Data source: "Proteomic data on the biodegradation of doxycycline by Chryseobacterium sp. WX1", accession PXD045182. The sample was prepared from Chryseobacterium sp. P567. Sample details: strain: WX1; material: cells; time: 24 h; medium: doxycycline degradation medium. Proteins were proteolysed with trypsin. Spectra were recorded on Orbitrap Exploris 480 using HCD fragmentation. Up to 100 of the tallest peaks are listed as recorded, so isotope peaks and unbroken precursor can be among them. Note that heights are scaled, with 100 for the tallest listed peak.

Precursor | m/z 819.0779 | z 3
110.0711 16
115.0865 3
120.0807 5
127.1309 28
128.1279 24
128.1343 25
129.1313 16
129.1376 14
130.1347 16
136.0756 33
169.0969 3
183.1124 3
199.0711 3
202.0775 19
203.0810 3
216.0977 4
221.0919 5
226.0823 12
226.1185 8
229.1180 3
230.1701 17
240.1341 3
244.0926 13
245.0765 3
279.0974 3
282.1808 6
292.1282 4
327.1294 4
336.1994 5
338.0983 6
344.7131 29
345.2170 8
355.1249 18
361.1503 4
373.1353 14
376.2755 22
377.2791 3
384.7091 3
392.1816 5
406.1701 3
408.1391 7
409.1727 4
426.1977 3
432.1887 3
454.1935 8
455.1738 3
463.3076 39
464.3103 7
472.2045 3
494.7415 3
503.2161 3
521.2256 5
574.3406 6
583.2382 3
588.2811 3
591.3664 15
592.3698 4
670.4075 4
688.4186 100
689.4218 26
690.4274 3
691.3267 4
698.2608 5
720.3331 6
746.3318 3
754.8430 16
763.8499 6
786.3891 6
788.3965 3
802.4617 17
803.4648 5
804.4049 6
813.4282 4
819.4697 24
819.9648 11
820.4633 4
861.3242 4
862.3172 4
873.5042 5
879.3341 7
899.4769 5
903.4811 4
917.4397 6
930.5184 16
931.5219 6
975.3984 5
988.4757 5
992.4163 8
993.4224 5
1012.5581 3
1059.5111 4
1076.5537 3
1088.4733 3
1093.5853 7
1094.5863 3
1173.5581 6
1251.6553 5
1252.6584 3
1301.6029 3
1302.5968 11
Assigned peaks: 376.2755 y1+ +K[TMT6plex]; 463.3076 y2+ +S; 591.3664 y3+ +Q; 688.4186 y4+ +P; 344.7131 y4++; 802.4617 y5+ +N; 873.5042 y6+ +A; 930.5184 y7+ +G; 1093.5853 y8+ +Y; 1251.6553 y10+ +SA; 244.0926 b2+ +EN; 373.1353 b3+ +E; 472.2045 b4+ +V; 879.3341 b7+ +EDY; 992.4163 b8+ +I; 574.3406 y3-NH3+; 670.4075 y4-H2O+; 336.1994 y4-NH3++; 1076.5537 y8-NH3+; 226.0823 b2-H2O+; 355.1249 b3-H2O+; 454.1935 b4-H2O+; 455.1738 b4-NH3+; 583.2382 b5-H2O+; 698.2608 b6-H2O+; 861.3242 b7-H2O+; 862.3172 b7-NH3+; 975.3984 b8-NH3+; 1088.4733 b9-NH3+; 216.0977 a2+; 221.0919 int. YG; 226.1185 int. PQ; 229.1180 int. EV; 245.0765 int. ED; 279.0974 int. DY; 292.1282 int. AYG; 392.1816 int. DYI; 406.1701 int. YGAN; 408.1391 int. EDY; 521.2256 int. EDYI; 136.0756 Y immonium; 230.1701 cleaved tag; 127.1309 reporter ion; 128.1279 reporter ion; 128.1343 reporter ion; 129.1313 reporter ion; 129.1376 reporter ion; 130.1347 reporter ion; 345.2170 y4++ iso1; 377.2791 y1+ iso1; 464.3103 y2+ iso1; 592.3698 y3+ iso1; 689.4218 y4+ iso1; 690.4274 y4+ iso2; 803.4648 y5+ iso1; 931.5219 y7+ iso1; 993.4224 b8+ iso1; 1094.5863 y8+ iso1; 1252.6584 y10+ iso1
Possible sequences:
1. ENEVEDYILVSAYGANPQSK[TMT6plex] [0.99]
Molecular formula: C105[13C]4H168N25[15N]O38
Calculated monoisotopic mass: 2454.2117 Da
Mass error: +0.1 ppm
Bonds covered: 14 of 19
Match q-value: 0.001
Precursor neutral mass: 2454.212 Da
Residues the ladder does not order: E1-N2, E5-Y7, L9-V10, S11-A12